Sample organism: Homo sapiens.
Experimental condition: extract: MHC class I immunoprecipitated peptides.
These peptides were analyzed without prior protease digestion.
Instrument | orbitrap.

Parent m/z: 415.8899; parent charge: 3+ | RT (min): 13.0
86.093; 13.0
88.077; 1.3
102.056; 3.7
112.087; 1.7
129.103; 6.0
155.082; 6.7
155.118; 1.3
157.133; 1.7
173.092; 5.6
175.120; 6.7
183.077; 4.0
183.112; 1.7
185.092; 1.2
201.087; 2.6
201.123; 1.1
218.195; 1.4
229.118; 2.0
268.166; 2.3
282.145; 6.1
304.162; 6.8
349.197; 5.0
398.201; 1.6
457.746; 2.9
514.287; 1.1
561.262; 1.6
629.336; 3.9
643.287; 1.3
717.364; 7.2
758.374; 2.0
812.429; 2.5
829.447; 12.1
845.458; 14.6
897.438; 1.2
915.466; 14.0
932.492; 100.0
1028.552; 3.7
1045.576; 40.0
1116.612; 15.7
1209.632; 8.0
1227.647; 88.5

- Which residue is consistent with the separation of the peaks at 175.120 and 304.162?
  It works out to 129.042, which fits glutamate (E) (residue mass 129.043).

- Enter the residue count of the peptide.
  Its length is 10 residues.

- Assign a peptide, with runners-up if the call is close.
  EAISKRQEER - 0.99

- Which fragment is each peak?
  102.06 (a(1)) | 112.09 (immonium R-NH3) | 173.09 (a(2)) | 175.12 (y(1)) | 183.08 (b(2)-H2O) | 183.11 (IS-H2O internal) | 201.09 (b(2)) | 201.12 (IS internal) | 304.16 (y(2)) | 349.20 (y(8)(3+)) | 457.75 (y(7)-H2O(2+)) | 514.29 (y(8)-H2O(2+)) | 561.26 (y(4)) | 717.36 (y(5)) | 845.46 (y(6)) | 915.47 (y(7)-NH3) | 932.49 (y(7)) | 1028.55 (y(8)-NH3) | 1045.58 (y(8)) | 1116.61 (y(9))